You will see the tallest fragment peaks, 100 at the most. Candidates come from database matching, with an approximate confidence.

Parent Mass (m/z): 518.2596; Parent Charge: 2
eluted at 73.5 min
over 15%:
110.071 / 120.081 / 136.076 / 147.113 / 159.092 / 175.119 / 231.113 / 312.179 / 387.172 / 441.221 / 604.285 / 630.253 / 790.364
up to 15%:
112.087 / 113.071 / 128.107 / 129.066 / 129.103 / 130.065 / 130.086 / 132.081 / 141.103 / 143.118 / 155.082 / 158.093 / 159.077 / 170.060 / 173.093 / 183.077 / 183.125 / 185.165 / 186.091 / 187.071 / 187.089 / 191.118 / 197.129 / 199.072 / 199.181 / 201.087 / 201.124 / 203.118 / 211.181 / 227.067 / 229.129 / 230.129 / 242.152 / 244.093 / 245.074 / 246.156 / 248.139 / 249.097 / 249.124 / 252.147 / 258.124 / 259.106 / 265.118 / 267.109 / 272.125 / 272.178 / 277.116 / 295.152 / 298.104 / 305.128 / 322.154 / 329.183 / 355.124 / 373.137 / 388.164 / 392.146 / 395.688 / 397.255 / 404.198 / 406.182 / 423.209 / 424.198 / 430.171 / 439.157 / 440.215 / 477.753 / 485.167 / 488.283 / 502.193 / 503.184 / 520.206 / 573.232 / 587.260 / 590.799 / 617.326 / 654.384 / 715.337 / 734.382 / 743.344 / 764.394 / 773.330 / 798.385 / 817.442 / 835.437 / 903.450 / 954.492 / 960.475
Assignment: [Acetyl]-SAAFELEAR, fairly confident
Modifications: acetylation on the N-terminus | Elemental formula: C45H70N12O16 | Theoretical neutral mass: 1034.5033 Da | Error: +1.3 ppm | Matched intensity: 24% | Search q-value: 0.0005 | Neutral mass: 1034.505 Da | Order not fixed by the main ion series: S1-A2, L6-E7
Fragment matches:
112.087 R-NH3 immonium
120.081 F immonium
158.093 y(1)-NH3+
173.093 a(2)+
175.119 y(1)+
183.077 b(2)-H2O+
201.087 b(2)+
229.129 y(2)-NH3+
246.156 y(2)+
272.125 b(3)+
488.283 y(4)+
617.326 y(5)+
764.394 y(6)+
790.364 b(7)+
835.437 y(7)+

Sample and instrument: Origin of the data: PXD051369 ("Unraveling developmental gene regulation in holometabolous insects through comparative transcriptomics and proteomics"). organism=Bombyx mori. Recorded for this sample: material: whole animal; time: egg, freshly laid (white); stage: egg. Enzyme: trypsin. Spectra were recorded on Orbitrap Exploris 480 using HCD fragmentation.